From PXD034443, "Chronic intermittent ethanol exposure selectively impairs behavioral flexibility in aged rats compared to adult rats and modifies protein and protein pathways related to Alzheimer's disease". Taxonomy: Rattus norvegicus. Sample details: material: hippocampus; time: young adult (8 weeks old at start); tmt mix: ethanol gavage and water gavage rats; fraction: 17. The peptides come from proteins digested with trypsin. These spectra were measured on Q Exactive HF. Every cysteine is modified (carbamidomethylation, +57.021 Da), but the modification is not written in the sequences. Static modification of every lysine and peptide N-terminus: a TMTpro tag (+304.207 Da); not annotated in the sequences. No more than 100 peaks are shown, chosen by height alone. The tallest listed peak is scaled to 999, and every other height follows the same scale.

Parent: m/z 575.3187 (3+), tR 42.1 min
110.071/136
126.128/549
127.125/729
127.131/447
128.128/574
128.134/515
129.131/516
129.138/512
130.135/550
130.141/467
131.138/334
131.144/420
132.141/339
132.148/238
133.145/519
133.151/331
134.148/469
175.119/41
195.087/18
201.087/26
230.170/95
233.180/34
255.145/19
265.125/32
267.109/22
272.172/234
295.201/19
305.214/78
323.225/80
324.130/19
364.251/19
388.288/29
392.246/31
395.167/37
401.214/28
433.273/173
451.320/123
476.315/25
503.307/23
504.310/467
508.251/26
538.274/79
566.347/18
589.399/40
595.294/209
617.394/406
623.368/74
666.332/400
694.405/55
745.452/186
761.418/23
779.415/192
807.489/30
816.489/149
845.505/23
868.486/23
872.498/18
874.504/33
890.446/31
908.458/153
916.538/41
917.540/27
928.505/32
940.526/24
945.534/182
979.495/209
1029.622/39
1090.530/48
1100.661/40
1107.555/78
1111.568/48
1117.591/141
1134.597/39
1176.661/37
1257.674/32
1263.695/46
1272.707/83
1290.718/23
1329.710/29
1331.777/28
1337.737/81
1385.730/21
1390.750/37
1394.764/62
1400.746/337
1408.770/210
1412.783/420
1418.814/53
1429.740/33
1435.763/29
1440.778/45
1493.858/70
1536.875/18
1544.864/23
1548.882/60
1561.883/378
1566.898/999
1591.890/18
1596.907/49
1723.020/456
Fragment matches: 110.071 immonium H, 126.128 reporter, 127.125 reporter, 127.131 reporter, 128.128 reporter, 128.134 reporter, 129.131 reporter, 129.138 reporter, 130.135 reporter, 130.141 reporter, 131.138 reporter, 131.144 reporter, 132.141 reporter, 132.148 reporter, 133.145 reporter, 133.151 reporter, 134.148 reporter, 175.119 y1, 195.087 internal GH, 201.087 internal AE, 255.145 y2-NH3, 267.109 internal HE, 272.172 y2, 305.214 cleaved tag, 324.130 internal GHE, 395.167 internal AGHE, 401.214 y3, 433.273 b1, 476.315 a2, 504.310 b2, 538.274 y4, 589.399 a3, 595.294 y5, 617.394 b3, 666.332 y6, 745.452 b4, 779.415 y7, 816.489 b5, 890.446 y8-H2O, 908.458 y8, 917.540 a6, 928.505 b6-NH3, 945.534 b6, 979.495 y9, 1090.530 y10-NH3, 1107.555 y10
Proposed peptide: QALQAEIAGHEPR (confidence 99%)
Formula: C68[13C]7H123N21[15N]2O23 | Precursor mass error: +0.3 ppm | Share of listed intensity explained: 70% | Cleavages seen: 12 of 12 | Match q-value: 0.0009